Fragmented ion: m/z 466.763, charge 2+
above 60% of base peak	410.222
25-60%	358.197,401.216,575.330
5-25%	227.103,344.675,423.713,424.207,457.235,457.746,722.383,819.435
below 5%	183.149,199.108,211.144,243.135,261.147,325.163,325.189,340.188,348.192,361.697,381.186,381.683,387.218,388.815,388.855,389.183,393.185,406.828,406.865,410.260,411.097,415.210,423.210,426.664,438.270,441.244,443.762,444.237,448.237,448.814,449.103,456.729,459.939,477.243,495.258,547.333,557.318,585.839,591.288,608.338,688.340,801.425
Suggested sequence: LPNIHPEL
Estimated confidence: almost certain
PTMs: none; Elemental formula: C43H69N11O12; Matched intensity: 75%; Cleavages seen: 7 of 7; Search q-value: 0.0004; Source protein: Core histone macro-H2A.1 (MACROH2A1, O75367); Location: 106-113; Protein's organism: Homo sapiens; Residues the ladder does not order: none
Ion assignments: 261.147 y(2)+, 358.197 y(3)+, 495.258 y(4)+, 608.338 y(5)+, 722.383 y(6)+, 361.697 y(6)++, 819.435 y(7)+, 410.222 y(7)++, 211.144 b(2)+, 325.189 b(3)+, 438.270 b(4)+, 575.330 b(5)+, 801.425 b(7)+, 401.216 b(7)++, 243.135 y(2)-H2O+, 340.188 y(3)-H2O+, 477.243 y(4)-H2O+, 557.318 b(5)-H2O+, 183.149 a(2)+, 547.333 a(5)+, 199.108 PE-CO internal, 227.103 PE internal, 688.340 PNIHPE internal

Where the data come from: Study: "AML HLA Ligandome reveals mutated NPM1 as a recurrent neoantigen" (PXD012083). Taxonomy: Homo sapiens. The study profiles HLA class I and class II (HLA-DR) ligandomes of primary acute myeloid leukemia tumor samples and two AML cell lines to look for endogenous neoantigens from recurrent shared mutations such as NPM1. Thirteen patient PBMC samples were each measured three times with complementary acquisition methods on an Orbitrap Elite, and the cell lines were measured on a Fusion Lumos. Digestion enzyme: none used. MS/MS fragmentation: CID.